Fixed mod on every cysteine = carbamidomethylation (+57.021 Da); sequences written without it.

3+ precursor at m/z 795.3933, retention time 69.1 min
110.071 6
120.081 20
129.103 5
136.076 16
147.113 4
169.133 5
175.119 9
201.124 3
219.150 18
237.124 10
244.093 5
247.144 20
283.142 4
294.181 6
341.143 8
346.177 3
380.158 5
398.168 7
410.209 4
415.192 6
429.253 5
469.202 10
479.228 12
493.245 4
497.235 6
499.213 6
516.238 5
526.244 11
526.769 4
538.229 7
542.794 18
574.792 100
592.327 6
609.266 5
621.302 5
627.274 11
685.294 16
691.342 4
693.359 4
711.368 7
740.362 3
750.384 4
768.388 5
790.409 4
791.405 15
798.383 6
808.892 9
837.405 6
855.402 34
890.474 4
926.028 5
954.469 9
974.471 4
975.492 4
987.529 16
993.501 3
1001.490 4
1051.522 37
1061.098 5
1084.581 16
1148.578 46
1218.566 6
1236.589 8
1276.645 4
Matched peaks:
- 175.119: y1 +R
- 538.229: y4 +TM(+15.99)D
- 685.294: y5 +F
- 798.383: y6 +L
- 855.402: y7 +G
- 954.469: y8 +V
- 1051.522: y9 +P
- 1148.578: y10 +P
- 574.792: y10^2
- 1276.645: y11 +Q
- 808.892: y15^2
- 837.405: y16^2 +G
- 247.144: b2 +VF
- 410.209: b3 +Y
- 497.235: b4 +S
- 711.368: b6 +IT
- 768.388: b7 +G
- 993.501: b10 +PGA
- 1236.589: b12 +DQ
- 621.302: y5-CH4SO
- 791.405: y7-CH4SO
- 890.474: y8-CH4SO
- 987.529: y9-CH4SO
- 1084.581: y10-CH4SO
- 542.794: y10-CH4SO^2
- 479.228: b4-H2O
- 693.359: b6-H2O
- 750.384: b7-H2O
- 975.492: b10-H2O
- 1218.566: b12-H2O
- 219.150: a2
- 201.124: SI internal
- 244.093: DQ internal
- 283.142: GPGA internal
- 294.181: PPV internal
- 341.143: DQP internal
- 380.158: FYS-H2O internal
- 398.168: FYS internal
- 469.202: PGADQ internal
- 120.081: imm. F
- 136.076: imm. Y
Sequence: VFYSITGPGADQPPVGLFTM(+15.99)DR
Assignment confidence: 99%
Close rivals: none close
Explained intensity: 81%
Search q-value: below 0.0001
Measured neutral mass: 2383.158 Da
Order not fixed by the main ion series: V1-F2, I5-T6, P8-A10, T19-D21

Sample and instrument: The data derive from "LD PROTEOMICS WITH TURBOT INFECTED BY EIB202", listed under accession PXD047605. The sample was sourced from Scophthalmus maximus. The proteins underwent trypsin digestion. The mass spectrometer used was Q Exactive HF, with HCD as the fragmentation method.